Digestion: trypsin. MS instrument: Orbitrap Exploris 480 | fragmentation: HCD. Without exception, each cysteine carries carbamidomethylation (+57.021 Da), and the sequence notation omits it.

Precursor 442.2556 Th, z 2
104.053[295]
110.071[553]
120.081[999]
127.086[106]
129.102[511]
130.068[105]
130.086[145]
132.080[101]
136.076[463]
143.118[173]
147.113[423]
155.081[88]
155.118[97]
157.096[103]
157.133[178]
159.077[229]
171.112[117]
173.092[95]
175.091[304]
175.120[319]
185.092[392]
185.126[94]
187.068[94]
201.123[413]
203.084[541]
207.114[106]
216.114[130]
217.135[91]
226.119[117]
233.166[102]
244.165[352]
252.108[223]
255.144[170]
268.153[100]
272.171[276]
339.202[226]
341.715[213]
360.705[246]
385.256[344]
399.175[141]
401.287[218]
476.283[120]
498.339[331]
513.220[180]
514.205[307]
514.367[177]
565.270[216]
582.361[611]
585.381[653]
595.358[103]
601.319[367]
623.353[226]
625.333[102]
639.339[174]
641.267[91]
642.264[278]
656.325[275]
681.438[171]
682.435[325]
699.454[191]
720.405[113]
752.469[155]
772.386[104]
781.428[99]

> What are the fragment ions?
104.053 [Imm-M], 129.102 [y1-H2O+], 130.086 [y1-NH3+], 147.113 [y1+], 175.091 [a2+], 203.084 [b2+], 244.165 [y2+], 582.361 [y5+], 752.469 [y7+]

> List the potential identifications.
MAVPQLPK
Confidence in the match: almost certain, 99%

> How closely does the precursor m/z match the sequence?
Error in ppm: -3.5 (calculated m/z 442.2571).

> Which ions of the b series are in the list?
b2.

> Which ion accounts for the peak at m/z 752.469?
The peak at m/z 752.469 is the ion y7+, which here means the last 7 residues (AVPQLPK), charge 1+.

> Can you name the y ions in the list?
y1, y2, y5 and y7.